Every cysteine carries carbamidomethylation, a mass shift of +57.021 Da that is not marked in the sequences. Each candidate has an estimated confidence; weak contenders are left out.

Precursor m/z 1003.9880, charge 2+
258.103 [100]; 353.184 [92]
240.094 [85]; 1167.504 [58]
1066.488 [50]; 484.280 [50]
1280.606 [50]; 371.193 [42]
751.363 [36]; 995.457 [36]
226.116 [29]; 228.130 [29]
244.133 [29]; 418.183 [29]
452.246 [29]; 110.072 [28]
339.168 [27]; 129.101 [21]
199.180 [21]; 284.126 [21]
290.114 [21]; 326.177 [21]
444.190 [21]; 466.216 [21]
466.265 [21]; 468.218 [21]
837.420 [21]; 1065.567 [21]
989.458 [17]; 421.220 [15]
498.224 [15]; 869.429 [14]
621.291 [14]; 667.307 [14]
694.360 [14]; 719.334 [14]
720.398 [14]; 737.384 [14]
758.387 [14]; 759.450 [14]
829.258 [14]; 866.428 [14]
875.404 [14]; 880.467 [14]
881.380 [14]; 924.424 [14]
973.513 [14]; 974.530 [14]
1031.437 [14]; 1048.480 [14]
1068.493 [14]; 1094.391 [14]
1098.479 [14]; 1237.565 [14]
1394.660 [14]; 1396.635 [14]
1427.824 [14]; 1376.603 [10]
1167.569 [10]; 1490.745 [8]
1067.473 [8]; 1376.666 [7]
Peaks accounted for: 751.363 is y6; 995.457 is y8 +ED; 498.224 is y8^2+; 1066.488 is y9 +A; 1280.606 is y11 +LT; 1394.660 is y12 +N; 371.193 is b3 +EQL; 484.280 is b4 +I; 129.101 is y1-18; 290.114 is y2-17; 418.183 is y3-17; 1048.480 is y9-18; 1376.666 is y12-18; 866.428 is y15-18^2+; 240.094 is b2-18; 353.184 is b3-18; 466.265 is b4-18
Likeliest peptide: EQLIENLTAEDKTSQCK
Probability: 90%
Mods: only the fixed ones; Chemical formula: C82H139N23O33S; Mass error: -0.6 ppm; Explained intensity: 40%; Bond coverage: 7 of 16; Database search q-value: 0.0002; Measured neutral mass: 2005.961 Da; Order not shown by the fragments: E1-L3, L7-T8, E10-D11, K12-K17

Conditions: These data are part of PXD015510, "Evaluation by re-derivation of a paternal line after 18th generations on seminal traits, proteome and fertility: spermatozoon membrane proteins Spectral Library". The analysed material came from Oryctolagus cuniculus cuniculus. Cleavage enzyme: trypsin. The data come from TripleTOF 5600.